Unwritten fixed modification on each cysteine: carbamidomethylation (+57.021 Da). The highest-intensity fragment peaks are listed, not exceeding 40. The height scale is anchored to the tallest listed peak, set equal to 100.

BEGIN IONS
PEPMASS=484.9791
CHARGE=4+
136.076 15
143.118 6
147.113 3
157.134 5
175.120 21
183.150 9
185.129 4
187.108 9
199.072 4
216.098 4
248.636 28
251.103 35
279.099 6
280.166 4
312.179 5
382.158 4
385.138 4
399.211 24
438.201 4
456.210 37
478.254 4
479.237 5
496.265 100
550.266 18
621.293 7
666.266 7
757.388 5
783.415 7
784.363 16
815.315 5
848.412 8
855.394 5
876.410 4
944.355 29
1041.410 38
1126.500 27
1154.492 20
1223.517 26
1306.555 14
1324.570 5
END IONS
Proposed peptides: {"DYFDHHEPISTVPSHR": "99%"}
Modifications: none | Calculated monoisotopic mass: 1935.8864 Da | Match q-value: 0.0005 | Measured neutral mass: 1935.887 Da
Fragment matches: immonium Y at 136.076 | y1 at 175.120 | y4(2+) at 248.636 | a2 at 251.103 | b2 at 279.099 | y2 at 312.179 | y3 at 399.211 | y4-H2O at 478.254 | y4-NH3 at 479.237 | y4 at 496.265 | y7 at 783.415 | b6 at 815.315 | b7 at 944.355 | b8 at 1041.410 | a9 at 1126.500 | b9 at 1154.492 | b10-H2O at 1223.517 | b11-H2O at 1324.570

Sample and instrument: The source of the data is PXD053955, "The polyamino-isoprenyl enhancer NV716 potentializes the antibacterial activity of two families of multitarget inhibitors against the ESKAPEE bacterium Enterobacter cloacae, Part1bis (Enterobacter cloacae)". The material is from Enterobacter cloacae. Conditions of this sample: strain: ATCC 23355; material: cell lysate; extract: streptavidin enrichment of click-labelled proteins. Digested with trypsin. Instrument for these spectra: Q Exactive Plus. Charge deconvolution was applied to those fragments whose charge was readable.